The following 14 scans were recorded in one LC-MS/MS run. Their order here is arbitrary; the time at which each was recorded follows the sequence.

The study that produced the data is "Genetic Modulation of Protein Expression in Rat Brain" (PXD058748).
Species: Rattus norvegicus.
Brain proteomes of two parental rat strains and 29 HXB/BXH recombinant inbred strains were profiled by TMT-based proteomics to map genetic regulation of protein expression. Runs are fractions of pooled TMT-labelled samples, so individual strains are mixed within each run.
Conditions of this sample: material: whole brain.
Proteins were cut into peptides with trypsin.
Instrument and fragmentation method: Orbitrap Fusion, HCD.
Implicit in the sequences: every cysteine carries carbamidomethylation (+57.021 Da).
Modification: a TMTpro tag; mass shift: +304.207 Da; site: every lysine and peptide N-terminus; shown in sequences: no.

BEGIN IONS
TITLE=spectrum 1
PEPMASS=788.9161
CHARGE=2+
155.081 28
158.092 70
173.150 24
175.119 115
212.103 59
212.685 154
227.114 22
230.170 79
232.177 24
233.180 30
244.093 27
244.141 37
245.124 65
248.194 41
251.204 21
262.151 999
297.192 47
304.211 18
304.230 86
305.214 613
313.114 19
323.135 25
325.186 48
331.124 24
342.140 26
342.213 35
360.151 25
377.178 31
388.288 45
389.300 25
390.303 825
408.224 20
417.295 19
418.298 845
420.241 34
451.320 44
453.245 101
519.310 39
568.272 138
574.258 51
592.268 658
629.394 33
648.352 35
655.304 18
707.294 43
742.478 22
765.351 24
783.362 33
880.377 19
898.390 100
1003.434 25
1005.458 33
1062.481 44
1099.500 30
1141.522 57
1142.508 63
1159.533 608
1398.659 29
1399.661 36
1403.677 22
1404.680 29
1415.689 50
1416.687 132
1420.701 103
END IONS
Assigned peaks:
y2: 262.151
b1: 418.298
a1: 390.303
y5: 592.268
whole tag: 305.214
y11: 1159.533
int(PGGLQD): 568.272
y1: 175.119
int(PGGLQ): 453.245
y1-NH3: 158.092
y2-NH3: 245.124
y11-NH3: 1142.508
int(PGG): 212.103
y11-H2O: 1141.522
y5-H2O: 574.258
int(PGGL): 325.186
y10: 1062.481
y6: 707.294
y2-H2O: 244.141
b4: 629.394
y9: 1005.458
y3: 377.178
int(PG): 155.081
int(QD): 244.093
y3-NH3: 360.151
int(QDS): 331.124
b5: 742.478
int(QDS-H2O): 313.114
Possible peptides: {"IPGGLQDSQDSR": "secure"}
Recorded at 30.8 min

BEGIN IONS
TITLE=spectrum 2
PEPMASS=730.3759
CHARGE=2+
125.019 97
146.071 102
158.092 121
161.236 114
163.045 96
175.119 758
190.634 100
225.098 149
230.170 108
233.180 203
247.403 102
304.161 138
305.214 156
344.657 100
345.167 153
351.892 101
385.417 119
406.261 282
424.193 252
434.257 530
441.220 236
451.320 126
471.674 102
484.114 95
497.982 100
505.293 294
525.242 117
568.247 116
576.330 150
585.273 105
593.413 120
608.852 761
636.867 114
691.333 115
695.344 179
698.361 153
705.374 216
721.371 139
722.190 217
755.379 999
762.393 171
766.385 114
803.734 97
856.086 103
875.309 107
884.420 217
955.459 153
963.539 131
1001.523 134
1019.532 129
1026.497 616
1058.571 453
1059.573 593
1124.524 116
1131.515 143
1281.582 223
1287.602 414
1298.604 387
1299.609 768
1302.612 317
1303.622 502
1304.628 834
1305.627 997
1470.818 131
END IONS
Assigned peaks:
y7: 755.379
y1: 175.119
y10: 1026.497
b1: 434.257
b2: 505.293
a1: 406.261
y3-NH3: 424.193
y3: 441.220
y8: 884.420
b4: 705.374
b5: 762.393
whole tag: 305.214
y6: 698.361
y9: 955.459
b3: 576.330
p-H2O++: 721.371
y2: 304.161
b8-H2O: 1001.523
b8: 1019.532
y1-NH3: 158.092
y5-NH3: 568.247
y5: 585.273
Possible peptides: {"EAAEGLGSHER": "secure"}
Recorded at 10.4 min

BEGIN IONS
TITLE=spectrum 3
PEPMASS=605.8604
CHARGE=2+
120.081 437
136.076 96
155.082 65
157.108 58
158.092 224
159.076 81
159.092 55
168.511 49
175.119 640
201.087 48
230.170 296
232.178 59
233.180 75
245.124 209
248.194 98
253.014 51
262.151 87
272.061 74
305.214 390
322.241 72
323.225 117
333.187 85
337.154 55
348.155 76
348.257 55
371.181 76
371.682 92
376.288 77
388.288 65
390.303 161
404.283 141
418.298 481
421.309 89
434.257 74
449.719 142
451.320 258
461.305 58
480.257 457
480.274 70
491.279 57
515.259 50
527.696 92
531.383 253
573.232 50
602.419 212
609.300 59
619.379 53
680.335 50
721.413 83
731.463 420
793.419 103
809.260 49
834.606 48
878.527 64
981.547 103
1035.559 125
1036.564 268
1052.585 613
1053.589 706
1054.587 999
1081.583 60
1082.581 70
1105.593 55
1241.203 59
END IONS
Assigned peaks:
y1: 175.119
b1: 418.298
y4: 480.257
imm(F): 120.081
b4: 731.463
whole tag: 305.214
b2: 531.383
y1-NH3: 158.092
b3: 602.419
y2-NH3: 245.124
a1: 390.303
y7: 793.419
y2: 262.151
y3: 333.187
int(AEF): 348.155
b5: 878.527
y5: 609.300
y1-H2O: 157.108
y6: 680.335
Possible peptides: {"LLAEFASR": "secure"}
Recorded at 62.7 min

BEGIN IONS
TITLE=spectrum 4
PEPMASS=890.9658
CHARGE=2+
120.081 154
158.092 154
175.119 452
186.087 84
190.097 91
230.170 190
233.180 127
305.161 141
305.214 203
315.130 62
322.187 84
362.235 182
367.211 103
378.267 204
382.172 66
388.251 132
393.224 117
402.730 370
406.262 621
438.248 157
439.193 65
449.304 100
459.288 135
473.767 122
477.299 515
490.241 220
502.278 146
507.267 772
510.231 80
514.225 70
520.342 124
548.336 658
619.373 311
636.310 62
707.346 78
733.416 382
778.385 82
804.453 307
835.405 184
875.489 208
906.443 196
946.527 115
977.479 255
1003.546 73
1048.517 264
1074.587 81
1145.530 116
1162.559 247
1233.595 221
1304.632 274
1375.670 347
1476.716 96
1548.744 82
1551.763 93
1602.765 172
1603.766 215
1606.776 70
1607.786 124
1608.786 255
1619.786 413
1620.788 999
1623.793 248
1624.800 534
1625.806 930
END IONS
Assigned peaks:
y4: 507.267
b3: 548.336
b1: 406.262
b2: 477.299
y1: 175.119
b5: 733.416
y15: 1375.670
b4: 619.373
b6: 804.453
y14: 1304.632
y11: 1048.517
y10: 977.479
y12: 1162.559
y13: 1233.595
y4-NH3: 490.241
b7: 875.489
a1: 378.267
whole tag: 305.214
y9: 906.443
y8: 835.405
imm(F): 120.081
y1-NH3: 158.092
y2-NH3: 305.161
b2-H2O: 459.288
a3: 520.342
y3: 393.224
y12-NH3: 1145.530
b8: 946.527
a2: 449.304
y2: 322.187
int(AN): 186.087
y7: 778.385
b10: 1074.587
y6: 707.346
b9: 1003.546
int(AEN): 315.130
y5: 636.310
Possible peptides: {"TAAANAAAGAAENAFR": "secure"}
Recorded at 48.8 min

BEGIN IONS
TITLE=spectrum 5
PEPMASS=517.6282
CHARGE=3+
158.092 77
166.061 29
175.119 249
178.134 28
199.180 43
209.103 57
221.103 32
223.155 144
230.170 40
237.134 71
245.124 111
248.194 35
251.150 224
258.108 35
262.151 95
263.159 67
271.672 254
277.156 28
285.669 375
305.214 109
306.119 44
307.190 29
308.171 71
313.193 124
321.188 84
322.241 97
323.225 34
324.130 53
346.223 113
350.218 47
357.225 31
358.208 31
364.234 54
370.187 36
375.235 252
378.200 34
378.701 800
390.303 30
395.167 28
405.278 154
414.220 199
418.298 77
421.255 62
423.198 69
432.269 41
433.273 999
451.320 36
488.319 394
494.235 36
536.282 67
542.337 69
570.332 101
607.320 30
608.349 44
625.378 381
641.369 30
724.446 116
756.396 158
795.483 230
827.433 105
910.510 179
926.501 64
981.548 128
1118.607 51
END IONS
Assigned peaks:
b1: 433.273
b4++: 378.701
y4: 488.319
y5: 625.378
b2++: 285.669
y3: 375.235
y1: 175.119
y7: 795.483
int(HL): 251.150
b5++: 414.220
y8: 910.510
b4: 756.396
a1: 405.278
int(HL-CO): 223.155
y9: 981.548
y5++: 313.193
y6: 724.446
y2-NH3: 245.124
whole tag: 305.214
b5: 827.433
b2: 570.332
y2: 262.151
b3++: 321.188
y1-NH3: 158.092
int(VH): 237.134
int(AVH): 308.171
int(DAVH): 423.198
a2: 542.337
b6: 926.501
int(AVHL): 421.255
int(HA): 209.103
int(HLI): 364.234
int(HAD): 324.130
y10: 1118.607
int(VHL): 350.218
y5-NH3: 608.349
b4-NH3++: 370.187
int(ADA): 258.108
y3-NH3: 358.208
y3-H2O: 357.225
b3: 641.369
int(HADA): 395.167
b2-NH3++: 277.156
Possible peptides: {"QHADAVHLISR": "secure"}
Recorded at 14.2 min

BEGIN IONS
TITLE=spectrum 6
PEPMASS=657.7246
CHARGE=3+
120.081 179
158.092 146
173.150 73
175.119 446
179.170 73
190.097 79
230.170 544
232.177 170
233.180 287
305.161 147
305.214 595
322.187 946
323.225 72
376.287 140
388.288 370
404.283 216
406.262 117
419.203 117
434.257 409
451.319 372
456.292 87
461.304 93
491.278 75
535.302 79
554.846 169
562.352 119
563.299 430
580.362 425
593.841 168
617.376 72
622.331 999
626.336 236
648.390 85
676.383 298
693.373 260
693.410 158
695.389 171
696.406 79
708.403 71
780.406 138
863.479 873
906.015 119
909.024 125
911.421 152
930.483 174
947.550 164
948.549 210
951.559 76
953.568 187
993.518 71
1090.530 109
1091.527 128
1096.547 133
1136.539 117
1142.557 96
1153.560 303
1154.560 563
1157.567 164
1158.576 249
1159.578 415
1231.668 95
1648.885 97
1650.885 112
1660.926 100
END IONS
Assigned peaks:
y5: 863.479
whole tag: 305.214
b2: 563.299
y2: 580.362
b1: 434.257
y1: 451.319
b3: 676.383
y3: 695.389
b4++: 554.846
y2-H2O: 562.352
a1: 406.262
y6++: 648.390
a2: 535.302
b7++: 696.406
Possible peptides: {"EELKPADEK": "secure"}
Recorded at 28.3 min

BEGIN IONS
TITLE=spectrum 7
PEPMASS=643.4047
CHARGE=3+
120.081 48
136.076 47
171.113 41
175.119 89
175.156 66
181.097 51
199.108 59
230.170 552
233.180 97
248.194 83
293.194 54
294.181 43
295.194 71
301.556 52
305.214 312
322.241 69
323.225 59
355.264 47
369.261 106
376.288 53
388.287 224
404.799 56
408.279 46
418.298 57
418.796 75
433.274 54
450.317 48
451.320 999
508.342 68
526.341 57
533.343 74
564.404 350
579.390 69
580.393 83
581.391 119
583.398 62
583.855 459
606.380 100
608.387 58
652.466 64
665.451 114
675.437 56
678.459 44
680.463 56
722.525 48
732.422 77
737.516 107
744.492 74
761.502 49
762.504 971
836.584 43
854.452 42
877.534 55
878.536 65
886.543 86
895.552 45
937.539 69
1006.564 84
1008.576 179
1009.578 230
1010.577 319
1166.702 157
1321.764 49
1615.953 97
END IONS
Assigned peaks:
y1: 451.320
y4: 762.504
b5++: 583.855
y2: 564.404
whole tag: 305.214
b5: 1166.702
y3: 665.451
b1: 737.516
b1++: 369.261
b2++: 418.796
y4-H2O: 744.492
int(PT): 199.108
b4++: 526.341
y5: 877.534
int(PT-H2O): 181.097
b2: 836.584
int(PT-CO): 171.113
Possible peptides: {"KVTNDPTIK": "secure"}
Recorded at 30.1 min

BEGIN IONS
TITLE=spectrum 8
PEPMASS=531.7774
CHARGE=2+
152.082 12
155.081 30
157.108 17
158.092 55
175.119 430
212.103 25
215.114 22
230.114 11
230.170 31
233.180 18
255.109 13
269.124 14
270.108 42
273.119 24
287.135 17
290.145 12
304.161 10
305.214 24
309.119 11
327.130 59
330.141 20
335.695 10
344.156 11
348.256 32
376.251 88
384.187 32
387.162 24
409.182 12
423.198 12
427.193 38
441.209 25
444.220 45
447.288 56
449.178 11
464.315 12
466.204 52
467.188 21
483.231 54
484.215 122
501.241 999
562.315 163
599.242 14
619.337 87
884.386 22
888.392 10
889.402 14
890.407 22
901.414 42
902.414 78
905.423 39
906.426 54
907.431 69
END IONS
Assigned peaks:
y5: 501.241
y1: 175.119
b3: 562.315
y5-NH3: 484.215
b1: 376.251
b4: 619.337
int(DGPG): 327.130
b2: 447.288
y1-NH3: 158.092
y5-H2O: 483.231
y4: 444.220
int(DGP): 270.108
y4-NH3: 427.193
a1: 348.256
int(GP): 155.081
int(GPG): 212.103
y2-NH3: 273.119
whole tag: 305.214
y3-NH3: 330.141
y1-H2O: 157.108
y6-NH3: 599.242
y2: 290.145
y7++: 344.156
Possible peptides: {"AADGPGDR": "secure"}
Recorded at 10.1 min

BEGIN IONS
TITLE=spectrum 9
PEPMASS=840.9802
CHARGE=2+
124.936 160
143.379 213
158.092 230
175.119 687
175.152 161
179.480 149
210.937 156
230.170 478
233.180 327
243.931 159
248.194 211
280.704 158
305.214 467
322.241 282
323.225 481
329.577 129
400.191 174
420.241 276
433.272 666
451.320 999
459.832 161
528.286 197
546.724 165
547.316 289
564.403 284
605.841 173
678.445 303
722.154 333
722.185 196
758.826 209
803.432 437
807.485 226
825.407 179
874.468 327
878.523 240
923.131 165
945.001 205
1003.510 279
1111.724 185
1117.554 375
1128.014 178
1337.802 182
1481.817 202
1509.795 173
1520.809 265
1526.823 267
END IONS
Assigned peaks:
y1: 451.320
b1: 433.272
whole tag: 305.214
b4: 803.432
b7: 1117.554
b5: 874.468
y3: 678.445
b2: 547.316
y2: 564.403
b6: 1003.510
y5: 878.523
y4: 807.485
Possible peptides: {"QNQQAENLK": "secure"}
Recorded at 16.6 min

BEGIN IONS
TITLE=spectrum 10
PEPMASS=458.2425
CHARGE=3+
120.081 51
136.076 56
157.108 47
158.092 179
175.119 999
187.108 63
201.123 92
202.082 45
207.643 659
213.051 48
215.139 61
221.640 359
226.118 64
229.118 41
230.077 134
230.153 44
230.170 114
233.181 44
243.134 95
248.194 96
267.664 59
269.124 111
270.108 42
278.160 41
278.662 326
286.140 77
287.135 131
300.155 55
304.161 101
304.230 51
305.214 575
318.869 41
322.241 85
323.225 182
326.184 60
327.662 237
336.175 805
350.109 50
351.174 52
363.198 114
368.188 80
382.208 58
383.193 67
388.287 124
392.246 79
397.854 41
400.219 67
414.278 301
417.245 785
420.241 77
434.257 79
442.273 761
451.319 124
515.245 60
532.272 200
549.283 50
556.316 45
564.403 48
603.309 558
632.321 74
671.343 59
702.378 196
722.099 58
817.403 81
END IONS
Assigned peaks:
y1: 175.119
b3++: 336.175
y3: 417.245
b1: 442.273
whole tag: 305.214
y5: 603.309
b1++: 221.640
b2++: 278.662
a1: 414.278
b3-NH3++: 327.662
y4: 532.272
y6: 702.378
y1-NH3: 158.092
int(ND): 230.077
y2-NH3: 287.135
y2: 304.161
int(LE): 243.134
int(DL-CO): 201.123
y7: 817.403
int(DVA): 286.140
y3-NH3: 400.219
int(LE-CO): 215.139
y4-NH3: 515.245
b3: 671.343
int(ADL): 300.155
y1-H2O: 157.108
int(ND-CO): 202.082
b2: 556.316
int(DL): 229.118
Possible peptides: {"HNDVADLER": "secure"}
Recorded at 12.4 min

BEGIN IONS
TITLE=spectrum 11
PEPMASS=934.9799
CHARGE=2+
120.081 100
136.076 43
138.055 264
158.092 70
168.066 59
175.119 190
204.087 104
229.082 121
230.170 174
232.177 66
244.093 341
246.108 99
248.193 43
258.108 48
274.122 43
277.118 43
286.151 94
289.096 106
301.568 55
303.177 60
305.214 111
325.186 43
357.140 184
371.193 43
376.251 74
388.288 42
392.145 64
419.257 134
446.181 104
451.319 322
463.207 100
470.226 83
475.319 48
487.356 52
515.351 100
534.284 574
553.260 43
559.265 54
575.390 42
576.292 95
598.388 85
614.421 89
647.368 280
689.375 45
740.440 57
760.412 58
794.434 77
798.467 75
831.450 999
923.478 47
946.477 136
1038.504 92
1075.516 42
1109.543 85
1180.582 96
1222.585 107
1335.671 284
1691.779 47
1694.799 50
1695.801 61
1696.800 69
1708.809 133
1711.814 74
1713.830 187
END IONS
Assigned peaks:
y7: 831.450
b2: 534.284
y11: 1335.671
b3: 647.368
y1: 175.119
y8: 946.477
b1: 419.257
whole tag: 305.214
y10: 1222.585
int(CQ): 289.096
y3-NH3: 446.181
imm(F): 120.081
y3: 463.207
b8: 1180.582
y4: 576.292
y2-NH3: 286.151
b6: 1038.504
b7: 1109.543
b4: 794.434
y1-NH3: 158.092
int(FED): 392.145
y2: 303.177
y6: 760.412
y4-NH3: 559.265
int(DAA): 258.108
b5: 923.478
y5: 689.375
int(LC): 274.122
int(FE): 277.118
int(DAAI): 371.193
y9: 1075.516
Possible peptides: {"NDIFEDAAILCQR": "secure"}
Recorded at 72.1 min

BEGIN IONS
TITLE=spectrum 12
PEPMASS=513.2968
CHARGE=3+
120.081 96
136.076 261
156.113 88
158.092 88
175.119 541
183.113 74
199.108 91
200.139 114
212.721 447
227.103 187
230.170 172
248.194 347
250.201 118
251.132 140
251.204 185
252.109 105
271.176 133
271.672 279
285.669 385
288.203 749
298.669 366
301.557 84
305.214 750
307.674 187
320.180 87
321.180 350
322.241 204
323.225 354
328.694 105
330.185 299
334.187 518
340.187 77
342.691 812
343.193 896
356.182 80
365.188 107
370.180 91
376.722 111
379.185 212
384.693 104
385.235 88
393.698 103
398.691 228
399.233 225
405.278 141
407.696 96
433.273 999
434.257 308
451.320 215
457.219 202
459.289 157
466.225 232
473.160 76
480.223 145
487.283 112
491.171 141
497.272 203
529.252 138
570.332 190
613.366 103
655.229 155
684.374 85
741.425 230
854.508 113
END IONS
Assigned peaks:
b1: 433.273
b3++: 342.691
whole tag: 305.214
y2: 288.203
y1: 175.119
b2++: 285.669
y6: 741.425
b4++: 399.233
y4-NH3: 497.272
b2: 570.332
a1: 405.278
y2-NH3: 271.176
y7: 854.508
y5: 613.366
y1-NH3: 158.092
b3: 684.374
int(PEI): 340.187
Possible peptides: {"QHNIQVPEIR": "secure"}
Recorded at 30.6 min

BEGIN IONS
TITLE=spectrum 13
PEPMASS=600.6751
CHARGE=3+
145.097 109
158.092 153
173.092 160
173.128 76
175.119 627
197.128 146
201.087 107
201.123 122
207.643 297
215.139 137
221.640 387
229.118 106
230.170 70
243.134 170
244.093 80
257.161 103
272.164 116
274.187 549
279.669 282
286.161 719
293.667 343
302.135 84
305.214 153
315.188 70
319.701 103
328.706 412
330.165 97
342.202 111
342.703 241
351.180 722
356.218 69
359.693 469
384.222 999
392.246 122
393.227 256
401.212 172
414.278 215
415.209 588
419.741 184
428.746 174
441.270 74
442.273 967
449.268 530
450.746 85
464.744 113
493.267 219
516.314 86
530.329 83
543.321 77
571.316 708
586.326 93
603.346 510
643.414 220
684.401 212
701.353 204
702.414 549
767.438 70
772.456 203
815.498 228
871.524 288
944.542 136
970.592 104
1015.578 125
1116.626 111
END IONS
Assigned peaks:
b4-H2O++: 384.222
b1: 442.273
b2++: 286.161
b2: 571.316
y1: 175.119
y2: 274.187
y6: 702.414
y5: 603.346
b1++: 221.640
y5-NH3++: 293.667
b4++: 393.227
b3++: 342.703
y7: 815.498
b6++: 493.267
a1: 414.278
b3: 684.401
b5-H2O++: 419.741
b5++: 428.746
int(EI): 243.134
int(TA): 173.092
y1-NH3: 158.092
whole tag: 305.214
int(IT-H2O): 197.128
int(IT): 215.139
y8: 944.542
y9: 1015.578
int(SL): 201.123
y10: 1116.626
int(EIV): 342.202
int(TA-CO): 145.097
int(AE): 201.087
int(EV): 229.118
y2-NH3: 257.161
int(SLE): 330.165
y4: 516.314
int(TAE): 302.135
a2: 543.321
int(SL-CO): 173.128
b4-H2O: 767.438
Possible peptides: {"HEITAEIVSLEVR": "secure"}
Probably co-isolated: SGHDQVVELLLER (3+, m/z 600.34): b2 449.268, y4 530.329, b3 586.326, y5 643.414, b4 701.353, y6 772.456, y7 871.524, y8 970.592
Recorded at 60.4 min

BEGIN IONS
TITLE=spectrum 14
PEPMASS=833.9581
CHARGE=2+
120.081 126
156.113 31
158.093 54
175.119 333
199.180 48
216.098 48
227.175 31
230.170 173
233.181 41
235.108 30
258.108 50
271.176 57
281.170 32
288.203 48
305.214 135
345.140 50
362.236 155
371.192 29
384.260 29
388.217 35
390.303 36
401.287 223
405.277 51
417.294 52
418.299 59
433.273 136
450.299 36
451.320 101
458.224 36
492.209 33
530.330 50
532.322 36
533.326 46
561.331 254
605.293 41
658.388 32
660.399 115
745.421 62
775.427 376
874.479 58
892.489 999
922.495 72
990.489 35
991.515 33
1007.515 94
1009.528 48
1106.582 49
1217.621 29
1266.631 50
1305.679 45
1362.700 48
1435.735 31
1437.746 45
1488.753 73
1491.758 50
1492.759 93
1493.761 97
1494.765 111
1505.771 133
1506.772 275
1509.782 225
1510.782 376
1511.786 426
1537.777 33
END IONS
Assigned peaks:
y7: 892.489
b5: 775.427
y1: 175.119
b3: 561.331
y3: 401.287
b1: 362.236
b2: 433.273
whole tag: 305.214
imm(F): 120.081
b4: 660.399
y8: 1007.515
b6: 922.495
y6: 745.421
y7-H2O: 874.479
y2-NH3: 271.176
y1-NH3: 158.093
a2: 405.277
int(QE): 258.108
int(SQE): 345.140
b9: 1266.631
y4: 530.330
y9: 1106.582
b7: 1009.528
int(SQ): 216.098
int(LI-CO): 199.180
y2: 288.203
y11: 1305.679
int(SQEL): 458.224
y8-NH3: 990.489
int(FSQE): 492.209
b7-H2O: 991.515
y5: 658.388
int(LI): 227.175
int(FS): 235.108
y10-NH3: 1217.621
y3-NH3: 384.260
int(QEL): 371.192
Possible peptides: {"GAQVDFSQELIR": "secure"}
Recorded at 55.6 min